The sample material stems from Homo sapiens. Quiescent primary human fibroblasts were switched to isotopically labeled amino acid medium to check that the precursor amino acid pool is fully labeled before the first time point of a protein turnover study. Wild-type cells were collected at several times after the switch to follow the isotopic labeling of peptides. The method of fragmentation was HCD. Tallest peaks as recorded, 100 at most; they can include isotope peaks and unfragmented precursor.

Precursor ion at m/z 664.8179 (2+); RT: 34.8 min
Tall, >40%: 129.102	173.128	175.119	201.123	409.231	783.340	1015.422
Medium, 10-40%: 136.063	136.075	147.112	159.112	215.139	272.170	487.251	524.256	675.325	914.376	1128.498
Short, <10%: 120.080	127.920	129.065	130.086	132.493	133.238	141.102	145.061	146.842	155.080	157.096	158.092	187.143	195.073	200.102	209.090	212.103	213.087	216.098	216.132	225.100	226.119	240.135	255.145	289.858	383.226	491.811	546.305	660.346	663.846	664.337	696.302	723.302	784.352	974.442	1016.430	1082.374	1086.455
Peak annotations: 175.119 -> y1, 272.170 -> y2, 409.231 -> y3, 524.256 -> y4, 696.302 -> y6, 783.340 -> y7, 914.376 -> y8, 1015.422 -> y9, 1128.498 -> y10, 201.123 -> b2, 158.092 -> y1-17, 255.145 -> y2-17, 173.128 -> a2, 145.061 -> int. SG, 187.143 -> int. IT-28, 215.139 -> int. IT, 1016.430 -> y9+i
Candidate: TVITMSGDDHPR (0.99)
Modified residues: none
Chemical formula: C54H89N17O20S
Theoretical neutral mass: 1327.6190 Da
Mass error: +1.7 ppm
Share of listed intensity explained: 57%
Bonds covered: 9 of 11
Source protein: Prolow-density lipoprotein receptor-related protein 1 (LRP1, Q07954)
Protein positions: 2324-2335
Measured neutral mass: 1327.621 Da